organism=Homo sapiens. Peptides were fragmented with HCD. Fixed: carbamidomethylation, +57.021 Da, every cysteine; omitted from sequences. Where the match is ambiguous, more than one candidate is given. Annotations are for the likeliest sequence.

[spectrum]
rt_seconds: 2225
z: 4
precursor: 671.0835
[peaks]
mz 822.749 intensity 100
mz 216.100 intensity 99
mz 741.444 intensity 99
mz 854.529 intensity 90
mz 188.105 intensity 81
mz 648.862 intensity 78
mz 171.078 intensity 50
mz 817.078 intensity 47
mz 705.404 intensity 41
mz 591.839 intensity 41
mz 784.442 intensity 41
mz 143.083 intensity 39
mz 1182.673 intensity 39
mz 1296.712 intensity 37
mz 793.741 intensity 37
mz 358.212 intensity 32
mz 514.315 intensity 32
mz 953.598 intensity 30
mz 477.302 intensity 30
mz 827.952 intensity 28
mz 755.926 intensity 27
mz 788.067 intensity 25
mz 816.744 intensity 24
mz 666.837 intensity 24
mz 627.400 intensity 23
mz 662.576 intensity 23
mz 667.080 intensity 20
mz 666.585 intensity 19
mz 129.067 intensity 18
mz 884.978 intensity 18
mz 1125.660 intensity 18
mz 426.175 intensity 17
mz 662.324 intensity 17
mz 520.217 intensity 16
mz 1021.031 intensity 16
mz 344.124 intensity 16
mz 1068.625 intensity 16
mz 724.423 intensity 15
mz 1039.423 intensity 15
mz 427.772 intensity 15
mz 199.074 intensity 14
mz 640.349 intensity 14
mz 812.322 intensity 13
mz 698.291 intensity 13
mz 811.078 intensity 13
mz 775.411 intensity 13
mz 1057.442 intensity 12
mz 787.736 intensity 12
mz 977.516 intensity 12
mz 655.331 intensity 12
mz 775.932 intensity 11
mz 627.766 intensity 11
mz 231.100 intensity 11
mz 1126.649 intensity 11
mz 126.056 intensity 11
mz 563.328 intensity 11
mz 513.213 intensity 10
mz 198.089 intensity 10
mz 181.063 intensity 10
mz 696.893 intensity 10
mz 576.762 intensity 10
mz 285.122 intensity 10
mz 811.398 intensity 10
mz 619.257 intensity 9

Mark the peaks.
188.105: a2, 198.089: b2-H2O, 199.074: b2-NH3, 216.100: b2, 285.122: b3-H2O, 344.124: NGGD internal, 358.212: y3, 427.772: y7++, 477.302: y8++, 514.315: y4, 563.328: y10++, 591.839: y11++, 627.400: y5, 627.766: b14-H2O++, 640.349: y12-NH3++, 648.862: y12++, 666.585: p-H2O++++, 666.837: p-NH3++++, 696.893: y13-NH3++, 705.404: y13++, 724.423: y6-NH3, 741.444: y6, 755.926: y14++, 775.932: y15-NH3++, 784.442: y15++, 793.741: y24+++, 822.749: y25+++, 827.952: y16++, 854.529: y7, 884.978: y17++, 953.598: y8, 977.516: y19++, 1021.031: y20++, 1068.625: y9, 1182.673: y11, 1296.712: y12

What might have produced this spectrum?
NTSGGSHSGQNSGTLNGGDVINLRPNK
How sure: 99%

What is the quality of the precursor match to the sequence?
Theoretical m/z 671.0801; mass error +5.1 ppm.